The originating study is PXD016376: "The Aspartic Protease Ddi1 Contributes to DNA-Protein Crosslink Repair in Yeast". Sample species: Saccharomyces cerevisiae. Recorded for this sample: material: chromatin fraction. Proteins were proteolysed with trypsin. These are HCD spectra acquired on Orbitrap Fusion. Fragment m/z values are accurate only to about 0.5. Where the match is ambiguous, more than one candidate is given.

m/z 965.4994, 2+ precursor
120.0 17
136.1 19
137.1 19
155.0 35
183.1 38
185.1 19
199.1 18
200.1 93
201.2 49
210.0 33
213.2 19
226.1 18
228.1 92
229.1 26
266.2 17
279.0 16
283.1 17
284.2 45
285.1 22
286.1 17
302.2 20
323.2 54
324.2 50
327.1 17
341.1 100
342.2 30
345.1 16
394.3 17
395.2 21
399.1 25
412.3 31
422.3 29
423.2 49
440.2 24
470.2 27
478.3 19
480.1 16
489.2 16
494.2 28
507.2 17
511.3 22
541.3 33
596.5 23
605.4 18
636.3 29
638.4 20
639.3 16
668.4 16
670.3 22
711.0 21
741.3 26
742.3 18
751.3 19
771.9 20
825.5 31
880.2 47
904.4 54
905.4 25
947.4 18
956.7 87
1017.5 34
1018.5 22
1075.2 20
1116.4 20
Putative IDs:
1) QVLVASSEVLYAEAADEK(+8) - 99%
Mods: a heavy SILAC label on K18
Theoretical neutral mass: 1928.9822 Da
Matched intensity: 51%
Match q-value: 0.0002
Protein: Peptidyl-prolyl cis-trans isomerase CPR6 (CPR6, P53691)
Residues: 288-305
Species: Saccharomyces cerevisiae
Neutral mass: 1928.984 Da
Order taken from the database: Q1-V2, S6-E8
Peak labels: 341.1 (b3), 200.1 (a2), 228.1 (b2), 956.7 (precursor-H2O(2+)), 904.4 (y8), 323.2 (b3-H2O), 423.2 (b4-NH3), 284.2 (y2), 155.0 (y1), 1017.5 (y9), 541.3 (y5), 210.0 (b2-H2O), 422.3 (b4-H2O), 470.2 (y4), 741.3 (y7), 905.4 (y8+i), 399.1 (y3), 440.2 (b4), 1018.5 (y9+i), 670.3 (y6), 511.3 (b5), 1116.4 (y10), 136.1 (Imm-Y)